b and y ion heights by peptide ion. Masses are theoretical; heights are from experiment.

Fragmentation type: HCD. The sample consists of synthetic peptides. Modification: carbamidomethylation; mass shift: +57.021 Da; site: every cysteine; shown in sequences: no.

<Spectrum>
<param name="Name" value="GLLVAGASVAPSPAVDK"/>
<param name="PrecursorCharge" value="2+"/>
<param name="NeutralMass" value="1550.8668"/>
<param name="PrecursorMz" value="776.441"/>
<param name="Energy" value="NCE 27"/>
<peak_mz>284.20 713.38 784.42 1098.58 1169.62 970.52 529.30 383.27 883.49 454.30 1041.56 582.36 262.14 171.11 669.39 1268.68 511.32 839.50 768.46 361.21 616.33 634.85 147.11 585.31 691.39 1290.74 432.25 1381.77 936.55 549.79</peak_mz>
<height>100 99 91 77 68 55 31 31 31 23 19 18 14 14 11 10 9 7 6 5 5 4 3 2 1 1 1 1 1 1</height>
<annotation>"b3" "y7" "y8" "y12" "y13" "y10" "y5" "b4" "y9" "b5" "y11" "b7" "y2" "b2" "b8" "y14" "b6" "b10" "b9" "y3" "y6" "y14^2" "y1" "y13^2" "y15^2" "b15" "y4" "y15" "b11" "y12^2"</annotation>
</Spectrum>

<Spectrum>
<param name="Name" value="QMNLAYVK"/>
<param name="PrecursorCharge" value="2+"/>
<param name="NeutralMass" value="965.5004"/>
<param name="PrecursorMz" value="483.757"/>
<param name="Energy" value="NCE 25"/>
<peak_mz>480.28 707.41 147.11 409.24 246.18 593.37 838.45 260.11 354.21 374.15 487.23 721.33</peak_mz>
<height>100 69 57 51 29 28 14 9 6 3 3 1</height>
<annotation>"y4" "y6" "y1" "y3" "y2" "y5" "y7" "b2" "y6^2" "b3" "b4" "b6"</annotation>
</Spectrum>

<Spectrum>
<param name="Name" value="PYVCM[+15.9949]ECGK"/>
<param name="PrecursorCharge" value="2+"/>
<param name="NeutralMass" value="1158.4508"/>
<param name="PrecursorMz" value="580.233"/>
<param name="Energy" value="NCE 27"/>
<peak_mz>899.34 261.12 800.27 1062.41 360.19 147.11 364.16 531.71 204.13</peak_mz>
<height>100 82 55 41 31 18 17 16 15</height>
<annotation>"y7" "b2" "y6" "y8" "b3" "y1" "y3" "y8^2" "y2"</annotation>
</Spectrum>

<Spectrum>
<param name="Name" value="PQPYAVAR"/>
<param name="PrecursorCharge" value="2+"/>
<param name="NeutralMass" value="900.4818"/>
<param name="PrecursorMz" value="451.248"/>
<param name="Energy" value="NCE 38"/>
<peak_mz>676.38 226.12 175.12 579.32 416.26 345.22 246.16 338.69 804.44</peak_mz>
<height>100 29 22 18 15 5 5 3 3</height>
<annotation>"y6" "b2" "y1" "y5" "y4" "y3" "y2" "y6^2" "y7"</annotation>
</Spectrum>